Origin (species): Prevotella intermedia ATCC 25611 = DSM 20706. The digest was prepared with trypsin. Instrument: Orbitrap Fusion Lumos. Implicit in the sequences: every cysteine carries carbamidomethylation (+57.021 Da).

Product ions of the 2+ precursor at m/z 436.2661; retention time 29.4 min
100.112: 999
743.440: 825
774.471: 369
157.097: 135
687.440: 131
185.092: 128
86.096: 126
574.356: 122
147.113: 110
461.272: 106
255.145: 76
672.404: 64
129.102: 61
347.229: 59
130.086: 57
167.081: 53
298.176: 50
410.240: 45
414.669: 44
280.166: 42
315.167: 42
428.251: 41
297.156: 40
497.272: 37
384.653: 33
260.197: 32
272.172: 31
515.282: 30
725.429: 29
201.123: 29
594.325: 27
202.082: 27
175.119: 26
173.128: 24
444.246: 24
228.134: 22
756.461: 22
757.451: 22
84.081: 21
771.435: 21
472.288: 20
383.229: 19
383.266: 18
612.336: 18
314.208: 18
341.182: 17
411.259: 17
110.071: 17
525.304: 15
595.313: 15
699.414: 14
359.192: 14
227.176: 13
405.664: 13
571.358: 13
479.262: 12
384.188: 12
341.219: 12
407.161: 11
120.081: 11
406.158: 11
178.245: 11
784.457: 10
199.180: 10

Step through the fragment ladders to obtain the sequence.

Precursor neutral mass is 870.518 Da (m/z 436.2661, charge state 2+).

With water plus a proton (19.018) as the starting point, the y ladder from the C-terminus reads:
y1 147.113: +128.095 = K
y2 260.197: +113.084 = L/I
y3 347.229: +87.032 = S
y4 461.272: +114.043 = N
y5 574.356: +113.084 = L/I
y6 687.440: +113.084 = L/I
y7 774.471: +87.031 = S
Between the last y ion and the whole peptide (MH+): 97.05 = P

The b ions, taken from the N-terminus, build up from a proton (1.007):
b2 185.092: +184.085 = possibly P + S (order not shown)
b3 298.176: +113.084 = L/I
b4 411.259: +113.083 = L/I
b5 525.304: +114.045 = N
b6 612.336: +87.032 = S
Last b -> MH+ - H2O (whole peptide): 241.18 = possibly K + L/I (order not shown)

Record: peptide PSLINSIK, matched; mass 870.517 Da, calculated. The mass differences alone cannot distinguish L from I.

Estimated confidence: 0.99
Peaks accounted for: y1 (147.113), y2 (260.197), y3 (347.229), y4 (461.272), y5 (574.356), y6 (687.440), y7 (774.471), b2 (185.092), b3 (298.176), b4 (411.259), b5 (525.304), b6 (612.336), y1-18 (129.102), y1-17 (130.086), y4-17 (444.246), y7-18 (756.461), y7-17 (757.451), b2-18 (167.081), b3-18 (280.166), b6-18 (594.325), b6-17 (595.313), a2 (157.097), a4 (383.266), int. INS-18 (297.156), int. SLI (314.208), int. INS (315.167), int. LIN (341.219), int. SLIN (428.251), imm(K-17) (84.081), imm(L/I) (86.096)